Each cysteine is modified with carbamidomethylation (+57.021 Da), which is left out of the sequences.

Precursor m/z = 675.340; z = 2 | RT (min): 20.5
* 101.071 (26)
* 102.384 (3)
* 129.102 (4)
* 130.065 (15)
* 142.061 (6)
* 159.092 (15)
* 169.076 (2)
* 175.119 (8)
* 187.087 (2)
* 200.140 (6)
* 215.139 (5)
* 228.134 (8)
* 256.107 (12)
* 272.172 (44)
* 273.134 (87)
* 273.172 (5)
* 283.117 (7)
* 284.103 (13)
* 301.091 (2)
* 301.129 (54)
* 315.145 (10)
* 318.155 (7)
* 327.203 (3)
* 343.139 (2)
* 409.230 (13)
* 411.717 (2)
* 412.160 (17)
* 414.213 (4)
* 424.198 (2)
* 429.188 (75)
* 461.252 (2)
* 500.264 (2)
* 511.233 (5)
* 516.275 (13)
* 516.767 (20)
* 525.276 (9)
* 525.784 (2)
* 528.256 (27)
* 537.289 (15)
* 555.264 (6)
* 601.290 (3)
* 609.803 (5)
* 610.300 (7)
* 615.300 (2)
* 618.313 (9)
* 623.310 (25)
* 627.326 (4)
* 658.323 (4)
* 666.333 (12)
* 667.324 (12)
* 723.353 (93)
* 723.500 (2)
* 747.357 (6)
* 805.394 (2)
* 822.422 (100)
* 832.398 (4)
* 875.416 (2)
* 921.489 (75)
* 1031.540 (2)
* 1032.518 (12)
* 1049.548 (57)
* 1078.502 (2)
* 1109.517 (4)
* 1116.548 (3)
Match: NWQVVGEQHPR
Certainty: 99%
Formula: C59H88N20O17 | Theoretical neutral mass: 1348.6636 Da | Explained intensity: 87% | From protein: Gelsolin-like domain-containing protein (PSYICH_LOCUS4368, A0A9P0G7W8) | Location: 406-416
Fragment assignments: 175.119 is y1; 272.172 is y2; 409.230 is y3; 537.289 is y4; 666.333 is y5; 723.353 is y6; 822.422 is y7; 411.717 is y7²⁺; 921.489 is y8; 461.252 is y8²⁺; 1049.548 is y9; 525.276 is y9²⁺; 618.313 is y10²⁺; 301.129 is b2; 429.188 is b3; 528.256 is b4; 627.326 is b5; 1078.502 is b9; 805.394 is y7-NH3; 1031.540 is y9-H2O; 1032.518 is y9-NH3; 516.275 is y9-H2O²⁺; 516.767 is y9-NH3²⁺; 609.803 is y10-NH3²⁺; 283.117 is b2-H2O; 284.103 is b2-NH3; 412.160 is b3-NH3; 511.233 is b4-NH3; 610.300 is b5-NH3; 667.324 is b6-NH3; 273.134 is a2; 500.264 is a4; 200.140 is int QV-CO; 228.134 is int QV; 315.145 is int WQ; 327.203 is int QVV; 414.213 is int WQV; 101.071 is Q immonium; 159.092 is W immonium

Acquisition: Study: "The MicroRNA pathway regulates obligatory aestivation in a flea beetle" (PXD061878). The analysed material came from Psylliodes chrysocephalus. Sample conditions: material: whole body, adult females (pool of 4). The digest was prepared with trypsin. For these measurements the instrument was Q Exactive and fragmentation was done by HCD.